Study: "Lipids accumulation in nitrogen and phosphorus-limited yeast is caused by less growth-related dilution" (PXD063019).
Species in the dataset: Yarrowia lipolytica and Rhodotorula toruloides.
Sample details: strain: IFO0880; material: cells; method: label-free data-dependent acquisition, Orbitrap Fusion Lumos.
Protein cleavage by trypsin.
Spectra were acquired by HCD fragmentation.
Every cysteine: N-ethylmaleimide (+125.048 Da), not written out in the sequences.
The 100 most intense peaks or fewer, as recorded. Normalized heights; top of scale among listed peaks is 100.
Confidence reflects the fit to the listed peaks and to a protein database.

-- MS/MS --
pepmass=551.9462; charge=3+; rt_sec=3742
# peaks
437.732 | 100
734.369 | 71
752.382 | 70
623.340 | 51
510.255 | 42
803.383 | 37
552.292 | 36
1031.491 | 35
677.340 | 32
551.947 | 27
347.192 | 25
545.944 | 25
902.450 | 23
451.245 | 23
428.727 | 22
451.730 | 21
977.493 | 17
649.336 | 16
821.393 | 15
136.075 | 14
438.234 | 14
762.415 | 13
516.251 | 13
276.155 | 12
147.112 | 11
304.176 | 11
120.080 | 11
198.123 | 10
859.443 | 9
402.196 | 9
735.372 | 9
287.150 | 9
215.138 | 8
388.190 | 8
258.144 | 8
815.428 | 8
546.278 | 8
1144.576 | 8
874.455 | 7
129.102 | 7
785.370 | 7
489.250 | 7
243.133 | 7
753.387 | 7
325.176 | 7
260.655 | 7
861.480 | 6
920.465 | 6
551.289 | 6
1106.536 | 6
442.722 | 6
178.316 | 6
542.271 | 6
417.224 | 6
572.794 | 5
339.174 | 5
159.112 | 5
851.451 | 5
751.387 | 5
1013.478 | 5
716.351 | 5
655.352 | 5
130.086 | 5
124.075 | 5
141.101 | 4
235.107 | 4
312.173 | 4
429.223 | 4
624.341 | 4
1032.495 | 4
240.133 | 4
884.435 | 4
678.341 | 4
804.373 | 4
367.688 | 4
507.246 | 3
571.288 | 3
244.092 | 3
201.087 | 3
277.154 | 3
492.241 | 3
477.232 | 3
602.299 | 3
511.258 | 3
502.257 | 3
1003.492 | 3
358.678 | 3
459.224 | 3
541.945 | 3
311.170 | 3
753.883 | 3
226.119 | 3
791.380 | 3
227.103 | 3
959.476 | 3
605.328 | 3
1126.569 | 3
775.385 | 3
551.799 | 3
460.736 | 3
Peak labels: 147.11 (y1) | 276.16 (y2) | 347.19 (y3) | 510.26 (y4) | 623.34 (y5) | 312.17 (y5(2+)) | 752.38 (y6) | 851.45 (y7) | 920.47 (y8) | 460.74 (y8(2+)) | 977.49 (y9) | 489.25 (y9(2+)) | 1106.54 (y10) | 602.30 (y11(2+)) | 304.18 (b2) | 451.25 (b3) | 677.34 (b5) | 339.17 (b5(2+)) | 367.69 (b6(2+)) | 803.38 (b7) | 402.20 (b7(2+)) | 902.45 (b8) | 451.73 (b8(2+)) | 1031.49 (b9) | 516.25 (b9(2+)) | 1144.58 (b10) | 572.79 (b10(2+)) | 129.10 (y1-H2O) | 130.09 (y1-NH3) | 258.14 (y2-H2O) | 492.24 (y4-H2O) | 605.33 (y5-H2O) | 417.22 (y7-H2O(2+)) | 959.48 (y9-H2O) | 287.15 (b2-NH3) | 716.35 (b6-H2O) | 358.68 (b6-H2O(2+)) | 785.37 (b7-H2O) | 884.44 (b8-H2O) | 442.72 (b8-H2O(2+)) | 1013.48 (b9-H2O) | 507.25 (b9-H2O(2+)) | 1126.57 (b10-H2O) | 775.39 (a7) | 874.46 (a8) | 1003.49 (a9) | 545.94 (precursor-H2O(3+)) | 551.95 (precursor(3+)) | 201.09 (internal-AE) | 215.14 (internal-EL-CO) | 226.12 (internal-GS(-h2o)V) | 227.10 (internal-PE) | 235.11 (internal-YA) | 243.13 (internal-EL) | 277.15 (internal-LY) | 477.23 (internal-ELYA) | 120.08 (imm F) | 136.08 (imm Y) | 511.26 (y4+i) | 546.28 (precursor-H2O(3+)+i) | 624.34 (y5+i) | 678.34 (b5+i) | 753.39 (y6+i) | 1032.50 (b9+i)
Interpretation: FRFPEGS(-h2o)VELYAEK 0.85
Modified residues: dehydration on S7; Chemical formula: C78H112N18O22; Calculated monoisotopic mass: 1652.8199 Da; Precursor mass error: -1.9 ppm; Residues the ladder does not order: F1-R2